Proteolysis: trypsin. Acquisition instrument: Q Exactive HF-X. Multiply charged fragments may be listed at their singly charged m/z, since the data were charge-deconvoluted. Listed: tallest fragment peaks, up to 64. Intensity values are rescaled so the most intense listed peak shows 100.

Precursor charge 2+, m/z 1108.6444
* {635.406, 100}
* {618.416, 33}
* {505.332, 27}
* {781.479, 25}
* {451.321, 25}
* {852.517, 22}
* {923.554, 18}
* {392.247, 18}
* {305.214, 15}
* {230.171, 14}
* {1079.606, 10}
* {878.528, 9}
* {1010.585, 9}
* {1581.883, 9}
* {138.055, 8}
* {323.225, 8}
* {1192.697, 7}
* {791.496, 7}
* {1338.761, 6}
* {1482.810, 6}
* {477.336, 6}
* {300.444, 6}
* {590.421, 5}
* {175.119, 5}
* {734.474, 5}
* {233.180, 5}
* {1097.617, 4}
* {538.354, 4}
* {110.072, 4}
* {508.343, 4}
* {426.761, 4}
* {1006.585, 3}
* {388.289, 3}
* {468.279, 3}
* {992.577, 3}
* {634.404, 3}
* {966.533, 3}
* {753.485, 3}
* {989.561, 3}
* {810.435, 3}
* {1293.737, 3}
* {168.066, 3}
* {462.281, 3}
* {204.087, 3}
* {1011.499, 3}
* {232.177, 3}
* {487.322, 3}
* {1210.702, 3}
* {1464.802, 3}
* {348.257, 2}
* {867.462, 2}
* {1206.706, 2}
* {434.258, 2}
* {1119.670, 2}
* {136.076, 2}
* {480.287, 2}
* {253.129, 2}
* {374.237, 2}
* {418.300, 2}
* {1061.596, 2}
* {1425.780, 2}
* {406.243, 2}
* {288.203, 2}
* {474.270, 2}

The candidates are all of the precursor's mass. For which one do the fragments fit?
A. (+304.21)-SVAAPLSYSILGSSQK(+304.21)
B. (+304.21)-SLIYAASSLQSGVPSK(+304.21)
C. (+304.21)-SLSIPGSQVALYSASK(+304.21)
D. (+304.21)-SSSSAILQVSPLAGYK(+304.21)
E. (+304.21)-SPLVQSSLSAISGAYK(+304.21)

Answer: B

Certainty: 99%
Explained peaks: 136.076 imm. Y | 305.214 whole tag | 392.247 b1 | 451.321 y1 | 477.336 a2 | 487.322 b2-H2O | 505.332 b2 | 538.354 y2 | 590.421 a3 | 618.416 b3 | 635.406 y3 | 734.474 y4 | 753.485 a4 | 781.479 b4 | 791.496 y5 | 852.517 b5 | 878.528 y6 | 923.554 b6 | 989.561 y7-NH3 | 992.577 b7-H2O | 1006.585 y7 | 1010.585 b7 | 1079.606 b8-H2O | 1097.617 b8 | 1119.670 y8 | 1192.697 b9-H2O | 1206.706 y9 | 1210.702 b9 | 1293.737 y10 | 1338.761 b10 | 1425.780 b11 | 1464.802 b12-H2O | 1482.810 b12 | 1581.883 b13